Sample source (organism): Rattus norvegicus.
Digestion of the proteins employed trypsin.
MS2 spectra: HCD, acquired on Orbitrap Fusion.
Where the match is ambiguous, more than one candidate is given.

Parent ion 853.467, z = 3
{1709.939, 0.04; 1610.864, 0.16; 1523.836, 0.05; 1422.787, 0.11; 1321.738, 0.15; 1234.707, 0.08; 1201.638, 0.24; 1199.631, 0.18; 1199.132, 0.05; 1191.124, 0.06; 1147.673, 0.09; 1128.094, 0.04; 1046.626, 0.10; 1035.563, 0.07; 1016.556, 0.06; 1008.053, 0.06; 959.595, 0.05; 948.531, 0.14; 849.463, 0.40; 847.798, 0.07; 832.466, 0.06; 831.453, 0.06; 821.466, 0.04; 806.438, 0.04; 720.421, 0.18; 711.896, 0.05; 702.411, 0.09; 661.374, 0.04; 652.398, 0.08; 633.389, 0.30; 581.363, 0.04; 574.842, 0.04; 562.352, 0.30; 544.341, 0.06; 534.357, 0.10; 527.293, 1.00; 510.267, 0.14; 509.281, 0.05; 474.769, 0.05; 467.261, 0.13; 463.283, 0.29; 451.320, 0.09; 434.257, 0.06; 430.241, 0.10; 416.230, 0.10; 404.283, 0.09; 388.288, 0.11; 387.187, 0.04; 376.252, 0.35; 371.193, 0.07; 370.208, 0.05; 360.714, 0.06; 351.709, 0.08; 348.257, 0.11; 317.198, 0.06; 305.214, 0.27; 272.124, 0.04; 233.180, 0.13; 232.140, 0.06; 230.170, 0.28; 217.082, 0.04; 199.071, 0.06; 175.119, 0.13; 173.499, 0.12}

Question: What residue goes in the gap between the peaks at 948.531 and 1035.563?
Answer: Observed difference: 87.032. Matching residue: serine (S). Residue mass: 87.032.

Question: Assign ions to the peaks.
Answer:
175.119 → y1
199.071 → int. SE-H2O
217.082 → int. SE
232.140 → y2
305.214 → whole tag
348.257 → a1
376.252 → b1
387.187 → int. VASE
430.241 → y4
463.283 → b2
509.281 → y5-H2O
510.267 → y5-NH3
527.293 → y5
534.357 → a3
544.341 → b3-H2O
562.352 → b3
633.389 → b4
661.374 → y10(2+)
702.411 → b5-H2O
711.896 → y11(2+)
720.421 → b5
821.466 → a6
831.453 → b6-H2O
847.798 → prec-NH3(3+)
849.463 → b6
948.531 → b7
959.595 → y6
1016.556 → b15(2+)
1035.563 → b8
1046.626 → y7
1147.673 → y8
1234.707 → y9
1321.738 → y10
1422.787 → y11
1523.836 → y12
1610.864 → y13
1709.939 → y14

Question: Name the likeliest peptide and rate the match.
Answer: (+304.21)-ASVASEVSTTSSTSK(+304.21)PPTGR
Chance of being right: 99%

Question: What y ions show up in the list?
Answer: y1, y2, y4, y5, y6, y7, y8, y9, y10, y11, y12, y13 and y14.

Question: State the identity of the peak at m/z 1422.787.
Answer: Peak m/z 1422.787 -> y11: the last 11 residues (TSSTSKPPTGR), charge 1+.

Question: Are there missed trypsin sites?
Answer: Zero missed sites.

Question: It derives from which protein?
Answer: Centrosomal protein 170 (Cep170, A0A0G2K315), residues 1174 to 1193.